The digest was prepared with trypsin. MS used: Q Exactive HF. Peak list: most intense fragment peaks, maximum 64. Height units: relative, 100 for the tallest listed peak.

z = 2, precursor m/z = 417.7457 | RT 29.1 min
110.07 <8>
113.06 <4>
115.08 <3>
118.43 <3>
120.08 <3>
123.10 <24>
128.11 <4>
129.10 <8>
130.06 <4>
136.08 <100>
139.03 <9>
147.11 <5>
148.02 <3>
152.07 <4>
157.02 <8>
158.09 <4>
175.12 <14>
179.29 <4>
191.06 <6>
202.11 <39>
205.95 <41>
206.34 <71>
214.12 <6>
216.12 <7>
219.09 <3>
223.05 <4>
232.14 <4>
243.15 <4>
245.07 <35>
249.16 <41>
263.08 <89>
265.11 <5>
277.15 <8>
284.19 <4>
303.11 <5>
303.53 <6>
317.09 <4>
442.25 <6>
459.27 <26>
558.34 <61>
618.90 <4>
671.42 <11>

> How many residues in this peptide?
It contains 7 residues.

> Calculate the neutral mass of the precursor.
Neutral mass = 2 × (m/z − 1.00728) = 833.477 Da.

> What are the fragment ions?
m/z 136.08: Imm-Y
m/z 158.09: y1-NH3
m/z 175.12: y1
m/z 232.14: y2
m/z 249.16: a2
m/z 277.15: b2
m/z 459.27: y4
m/z 558.34: y5
m/z 671.42: y6

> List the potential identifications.
YLVNIGR 99%

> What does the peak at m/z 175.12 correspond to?
You are looking at y1 at m/z 175.12, which corresponds to the last residue (R), charge 1+.

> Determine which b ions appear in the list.
b2.